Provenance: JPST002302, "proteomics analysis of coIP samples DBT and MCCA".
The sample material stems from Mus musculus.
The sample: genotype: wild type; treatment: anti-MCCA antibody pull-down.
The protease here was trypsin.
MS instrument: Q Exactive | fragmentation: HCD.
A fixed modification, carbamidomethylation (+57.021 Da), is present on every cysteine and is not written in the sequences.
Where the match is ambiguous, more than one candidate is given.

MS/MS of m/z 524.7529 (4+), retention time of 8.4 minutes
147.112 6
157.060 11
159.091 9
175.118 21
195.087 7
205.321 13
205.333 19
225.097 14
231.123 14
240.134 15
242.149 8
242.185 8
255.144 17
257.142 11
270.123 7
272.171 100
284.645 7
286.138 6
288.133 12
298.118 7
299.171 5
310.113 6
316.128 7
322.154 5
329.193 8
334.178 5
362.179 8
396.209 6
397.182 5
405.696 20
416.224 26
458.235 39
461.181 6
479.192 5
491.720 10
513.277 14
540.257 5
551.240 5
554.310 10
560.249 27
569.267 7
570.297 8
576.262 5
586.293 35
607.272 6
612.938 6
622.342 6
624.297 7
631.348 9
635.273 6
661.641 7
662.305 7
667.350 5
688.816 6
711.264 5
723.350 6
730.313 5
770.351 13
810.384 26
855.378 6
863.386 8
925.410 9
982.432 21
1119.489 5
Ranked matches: {"IKEWYEKHGN(+0.98)SHQGEPR": "high"}
Chemical formula: C92H134N28O29
Monoisotopic mass: 2094.9872 Da
Error: -2.2 ppm
Bonds covered: 15 of 16
Protein: Keratin, type I cytoskeletal 10 (KRT10, P13645)
Location: 178-194
Ion assignments: W immonium = 159.091; y1 = 175.118; int(HG) = 195.087; int(SH) = 225.097; b2 = 242.185; y2-NH3 = 255.144; y2 = 272.171; y5-H2O²⁺ = 284.645; int(EW-CO) = 288.133; int(EW-H2O) = 298.118; int(HGN(+0.98)) = 310.113; int(EW) = 316.128; y6²⁺ = 362.179; y7-NH3²⁺ = 397.182; y7²⁺ = 405.696; y4 = 458.235; int(EWY-H2O) = 461.181; int(EWY) = 479.192; y9²⁺ = 491.720; y10-H2O²⁺ = 551.240; y10²⁺ = 560.249; y5-NH3 = 569.267; y5 = 586.293; y11²⁺ = 624.297; y16³⁺ = 661.641; y12²⁺ = 688.816; y6 = 723.350; y13²⁺ = 770.351; y7 = 810.384; y14²⁺ = 863.386; y8 = 925.410; y9 = 982.432; y10 = 1119.489